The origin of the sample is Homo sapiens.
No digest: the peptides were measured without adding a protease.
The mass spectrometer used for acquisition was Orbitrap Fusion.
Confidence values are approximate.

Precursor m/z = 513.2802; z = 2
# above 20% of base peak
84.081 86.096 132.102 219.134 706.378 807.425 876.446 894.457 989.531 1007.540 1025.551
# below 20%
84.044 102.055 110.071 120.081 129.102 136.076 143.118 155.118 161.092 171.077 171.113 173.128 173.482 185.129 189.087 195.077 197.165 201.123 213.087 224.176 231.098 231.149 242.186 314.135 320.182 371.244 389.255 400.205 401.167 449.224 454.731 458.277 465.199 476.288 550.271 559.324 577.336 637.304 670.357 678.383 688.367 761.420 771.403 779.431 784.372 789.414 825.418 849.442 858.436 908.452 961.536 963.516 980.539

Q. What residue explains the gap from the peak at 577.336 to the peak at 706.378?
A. The spacing comes out at 129.042. That corresponds to glutamate (E), residue mass 129.043.

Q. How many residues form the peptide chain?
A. 9 residues in total.

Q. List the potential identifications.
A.
  KLFSTETSL [0.99]

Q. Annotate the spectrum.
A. 84.044 [imm E-H2O]; 84.081 [imm K-NH3]; 86.096 [imm L/I]; 102.055 [imm E]; 120.081 [imm F]; 132.102 [y1]; 161.092 [int ST-CO]; 171.077 [int ST-H2O]; 189.087 [int ST]; 201.123 [y2-H2O]; 213.087 [int TE-H2O]; 219.134 [y2]; 224.176 [b2-H2O]; 231.098 [int TE]; 242.186 [b2]; 320.182 [y3]; 371.244 [b3-H2O]; 389.255 [b3]; 449.224 [y4]; 458.277 [b4-H2O]; 465.199 [int FSTE]; 476.288 [b4]; 550.271 [y5]; 559.324 [b5-H2O]; 577.336 [b5]; 637.304 [y6]; 678.383 [a6]; 688.367 [b6-H2O]; 706.378 [b6]; 779.431 [a7]; 784.372 [y7]; 789.414 [b7-H2O]; 807.425 [b7]; 876.446 [b8-H2O]; 894.457 [b8]; 1025.551 [precursor]